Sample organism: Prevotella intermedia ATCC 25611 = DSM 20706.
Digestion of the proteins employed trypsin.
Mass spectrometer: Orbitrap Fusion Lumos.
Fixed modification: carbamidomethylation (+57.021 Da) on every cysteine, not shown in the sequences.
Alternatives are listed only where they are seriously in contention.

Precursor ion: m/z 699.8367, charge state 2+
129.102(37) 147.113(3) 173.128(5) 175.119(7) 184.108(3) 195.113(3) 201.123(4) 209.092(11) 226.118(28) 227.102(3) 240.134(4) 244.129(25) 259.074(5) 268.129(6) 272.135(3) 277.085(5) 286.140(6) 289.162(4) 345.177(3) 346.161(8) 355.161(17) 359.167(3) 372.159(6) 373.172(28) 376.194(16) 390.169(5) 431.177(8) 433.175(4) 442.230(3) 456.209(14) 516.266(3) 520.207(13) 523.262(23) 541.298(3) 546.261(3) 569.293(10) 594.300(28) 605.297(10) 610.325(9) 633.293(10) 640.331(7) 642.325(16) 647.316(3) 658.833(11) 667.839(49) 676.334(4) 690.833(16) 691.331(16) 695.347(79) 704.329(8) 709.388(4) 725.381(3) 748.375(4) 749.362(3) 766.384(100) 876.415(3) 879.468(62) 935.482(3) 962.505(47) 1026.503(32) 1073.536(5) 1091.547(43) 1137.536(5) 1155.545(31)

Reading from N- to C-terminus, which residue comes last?
Arginine (R).

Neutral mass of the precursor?
Multiplying (m/z − 1.00728) by 2 gives a neutral mass of 1397.659 Da.

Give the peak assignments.
y1 175.119, b2-H2O 226.118, b2-NH3 227.102, b2 244.129, internal EM[Oxidation]-H2O 259.074, y2-NH3 272.135, internal EM[Oxidation] 277.085, y2 289.162, a3 345.177, b3-H2O 355.161, y3-NH3 359.167, internal EM[Oxidation]L-H2O 372.159, b3 373.172, y3 376.194, internal EM[Oxidation]L 390.169, b4-CH4SO 456.209, b4 520.207, y4 523.262, b5-CH4SO 569.293, y5 594.300, a5 605.297, y11-CH4SO^2+ 610.325, b5 633.293, b6-CH4SO 640.331, y11^2+ 642.325, parent-CH4SO^2+ 667.839, a6 676.334, parent-H2O^2+ 690.833, parent-NH3^2+ 691.331, y6 695.347, b6 704.329, y7-H2O 748.375, y7-NH3 749.362, y7 766.384, b8 876.415, y8 879.468, y9-CH4SO 962.505, y9 1026.503, y10-CH4SO 1091.547, y10-H2O 1137.536, y10 1155.545

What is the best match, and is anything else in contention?
DKEM[Oxidation]LATAFSNR
How sure: firm

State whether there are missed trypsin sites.
1, located after K2.

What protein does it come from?
Peptidase (CTM50_07805, A0A246EVP6), residues 509 to 520; the same sequence is also encoded elsewhere (other genes: 10).

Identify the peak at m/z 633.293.
m/z 633.293 = b5; the first 5 residues (DKEML), charge 1+.